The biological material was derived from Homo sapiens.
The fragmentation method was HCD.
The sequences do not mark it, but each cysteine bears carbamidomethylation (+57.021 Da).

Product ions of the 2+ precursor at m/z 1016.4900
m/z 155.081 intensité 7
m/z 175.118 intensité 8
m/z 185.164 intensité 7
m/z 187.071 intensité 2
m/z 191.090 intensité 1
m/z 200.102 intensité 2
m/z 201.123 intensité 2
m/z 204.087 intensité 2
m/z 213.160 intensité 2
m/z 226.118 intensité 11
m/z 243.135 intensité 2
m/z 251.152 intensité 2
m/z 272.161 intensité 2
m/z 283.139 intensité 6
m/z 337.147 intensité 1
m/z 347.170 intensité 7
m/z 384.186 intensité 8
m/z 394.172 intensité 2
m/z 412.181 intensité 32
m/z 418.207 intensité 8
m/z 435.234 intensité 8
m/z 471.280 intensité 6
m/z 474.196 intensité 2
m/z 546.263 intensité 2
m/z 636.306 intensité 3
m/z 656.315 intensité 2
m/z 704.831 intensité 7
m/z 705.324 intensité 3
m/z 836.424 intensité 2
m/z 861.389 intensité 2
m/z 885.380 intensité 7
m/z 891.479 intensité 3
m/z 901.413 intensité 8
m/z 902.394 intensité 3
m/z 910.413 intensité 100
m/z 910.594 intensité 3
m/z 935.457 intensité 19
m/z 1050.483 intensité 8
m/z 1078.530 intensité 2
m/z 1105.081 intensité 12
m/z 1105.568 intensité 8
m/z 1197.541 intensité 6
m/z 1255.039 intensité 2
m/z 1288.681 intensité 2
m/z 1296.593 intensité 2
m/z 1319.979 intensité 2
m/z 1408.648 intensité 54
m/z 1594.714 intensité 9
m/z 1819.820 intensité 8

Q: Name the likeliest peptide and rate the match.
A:
1. LVPGAGEPNFDGLESNPYR [very high]

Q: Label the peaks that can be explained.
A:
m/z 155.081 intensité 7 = int. PG
m/z 175.118 intensité 8 = y1
m/z 185.164 intensité 7 = a2
m/z 187.071 intensité 2 = int. GE
m/z 191.090 intensité 1 = none
m/z 200.102 intensité 2 = none
m/z 201.123 intensité 2 = none
m/z 204.087 intensité 2 = none
m/z 213.160 intensité 2 = b2
m/z 226.118 intensité 11 = int. PGA
m/z 243.135 intensité 2 = int. LE
m/z 251.152 intensité 2 = none
m/z 272.161 intensité 2 = none
m/z 283.139 intensité 6 = int. PGAG
m/z 337.147 intensité 1 = none
m/z 347.170 intensité 7 = none
m/z 384.186 intensité 8 = none
m/z 394.172 intensité 2 = none
m/z 412.181 intensité 32 = int. PGAGE
m/z 418.207 intensité 8 = y3-NH3
m/z 435.234 intensité 8 = y3
m/z 471.280 intensité 6 = none
m/z 474.196 intensité 2 = int. PNFD
m/z 546.263 intensité 2 = none
m/z 636.306 intensité 3 = y5
m/z 656.315 intensité 2 = none
m/z 704.831 intensité 7 = y12^2
m/z 705.324 intensité 3 = none
m/z 836.424 intensité 2 = none
m/z 861.389 intensité 2 = none
m/z 885.380 intensité 7 = none
m/z 891.479 intensité 3 = none
m/z 901.413 intensité 8 = y17-H2O^2
m/z 902.394 intensité 3 = none
m/z 910.413 intensité 100 = y17^2
m/z 910.594 intensité 3 = none
m/z 935.457 intensité 19 = y8
m/z 1050.483 intensité 8 = y9
m/z 1078.530 intensité 2 = none
m/z 1105.081 intensité 12 = none
m/z 1105.568 intensité 8 = none
m/z 1197.541 intensité 6 = y10
m/z 1255.039 intensité 2 = none
m/z 1288.681 intensité 2 = none
m/z 1296.593 intensité 2 = none
m/z 1319.979 intensité 2 = none
m/z 1408.648 intensité 54 = y12
m/z 1594.714 intensité 9 = y14
m/z 1819.820 intensité 8 = y17

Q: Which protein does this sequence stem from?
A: WD repeat-containing protein 46 (WDR46, O15213), residues 474 to 492.

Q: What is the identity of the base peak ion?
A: The ion y17^2 gives the peak at m/z 910.413; it corresponds to the last 17 residues (PGAGEPNFDGLESNPYR), charge 2+.

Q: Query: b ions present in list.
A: b2.

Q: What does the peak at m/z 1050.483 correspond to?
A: You are looking at y9 at m/z 1050.483, which corresponds to the last 9 residues (DGLESNPYR), charge 1+.